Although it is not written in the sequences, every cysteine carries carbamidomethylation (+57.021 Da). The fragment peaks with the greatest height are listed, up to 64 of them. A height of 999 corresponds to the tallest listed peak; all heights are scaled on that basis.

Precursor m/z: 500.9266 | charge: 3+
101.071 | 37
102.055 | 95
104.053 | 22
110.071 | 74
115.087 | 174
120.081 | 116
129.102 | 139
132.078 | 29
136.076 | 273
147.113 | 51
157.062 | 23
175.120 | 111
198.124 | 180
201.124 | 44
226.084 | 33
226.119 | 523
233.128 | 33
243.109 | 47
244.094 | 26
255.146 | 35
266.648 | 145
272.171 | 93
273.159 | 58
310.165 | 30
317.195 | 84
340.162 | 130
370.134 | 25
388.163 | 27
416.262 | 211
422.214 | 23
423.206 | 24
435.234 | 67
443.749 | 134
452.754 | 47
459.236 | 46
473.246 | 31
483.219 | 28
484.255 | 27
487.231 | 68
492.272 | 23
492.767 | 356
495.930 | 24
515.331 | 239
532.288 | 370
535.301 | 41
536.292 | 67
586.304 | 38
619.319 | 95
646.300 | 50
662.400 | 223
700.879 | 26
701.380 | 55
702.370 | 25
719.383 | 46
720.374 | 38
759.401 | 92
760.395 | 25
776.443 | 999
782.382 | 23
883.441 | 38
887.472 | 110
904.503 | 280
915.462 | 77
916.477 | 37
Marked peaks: immonium H (110.071), immonium Y (136.076), y1+ (175.120), y2-NH3+ (255.146), y4++ (266.648), y2+ (272.171), y5++ (310.165), b4+ (422.214), y3+ (435.234), y4+ (532.288), b5+ (535.301), y5+ (619.319), b7+ (719.383), y6+ (782.382)
Interpretation: NGLHLPSYSPYPR
ID confidence: near certain
PTMs: none | Theoretical neutral mass: 1499.7521 Da | Precursor mass error: +3.9 ppm | Matched intensity: 21% | Bond coverage: 8 of 12 | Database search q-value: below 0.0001 | Stretches of unproven order: N1-H4, P6-S7

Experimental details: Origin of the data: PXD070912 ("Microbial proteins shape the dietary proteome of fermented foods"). Sample conditions: material: tempeh; extract: SDS lysate, S-Trap tryptic peptides. The peptides come from proteins digested with trypsin. The peptide ions were fragmented by HCD; the mass spectrometer was Orbitrap Exploris 480.